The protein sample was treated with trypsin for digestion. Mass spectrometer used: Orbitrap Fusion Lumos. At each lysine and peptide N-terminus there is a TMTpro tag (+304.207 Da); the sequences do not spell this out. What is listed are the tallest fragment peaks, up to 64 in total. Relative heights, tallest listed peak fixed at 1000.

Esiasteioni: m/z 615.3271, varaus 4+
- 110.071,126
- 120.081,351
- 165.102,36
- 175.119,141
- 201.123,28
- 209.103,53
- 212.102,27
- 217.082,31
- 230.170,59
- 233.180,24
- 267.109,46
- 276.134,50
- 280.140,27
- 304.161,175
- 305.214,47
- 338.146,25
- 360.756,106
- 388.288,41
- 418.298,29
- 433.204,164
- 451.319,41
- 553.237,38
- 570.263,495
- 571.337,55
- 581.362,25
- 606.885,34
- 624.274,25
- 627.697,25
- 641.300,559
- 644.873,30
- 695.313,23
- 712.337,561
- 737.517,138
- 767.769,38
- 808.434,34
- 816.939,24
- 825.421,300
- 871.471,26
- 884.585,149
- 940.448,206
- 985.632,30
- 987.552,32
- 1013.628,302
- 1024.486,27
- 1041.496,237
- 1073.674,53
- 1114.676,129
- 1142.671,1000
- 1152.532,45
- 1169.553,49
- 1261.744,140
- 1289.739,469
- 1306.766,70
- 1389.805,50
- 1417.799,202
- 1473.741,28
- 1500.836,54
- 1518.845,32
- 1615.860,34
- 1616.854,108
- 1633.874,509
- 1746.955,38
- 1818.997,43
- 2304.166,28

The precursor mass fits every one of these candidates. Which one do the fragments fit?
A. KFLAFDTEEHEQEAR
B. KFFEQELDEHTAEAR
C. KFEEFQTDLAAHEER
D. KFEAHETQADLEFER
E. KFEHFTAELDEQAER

Candidate C.

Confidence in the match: 0.99
Fragment matches: b4 at 1142.671; y6 at 712.337; y5 at 641.300; b8 at 1633.874; y4 at 570.263; b5 at 1289.739; imm F at 120.081; b3 at 1013.628; y7 at 825.421; y9 at 1041.496; y8 at 940.448; b6 at 1417.799; y2 at 304.161; y3 at 433.204; b2 at 884.585; y1 at 175.119; a5 at 1261.744; b1 at 737.517; a4 at 1114.676; imm H at 110.071; b8-NH3 at 1616.854; b7-H2O at 1500.836; int. AH at 209.103; int. FQ at 276.134; a6 at 1389.805; y10 at 1169.553; intact tag at 305.214; int. HE at 267.109; y10-NH3 at 1152.532; b9 at 1746.955; y4-NH3 at 553.237; b8-H2O^2+ at 808.434; b8-H2O at 1615.860; b7 at 1518.845; int. TD at 217.082; a3 at 985.632; int. AAH at 280.140; y5-NH3 at 624.274; int. AHE at 338.146; y6-NH3 at 695.313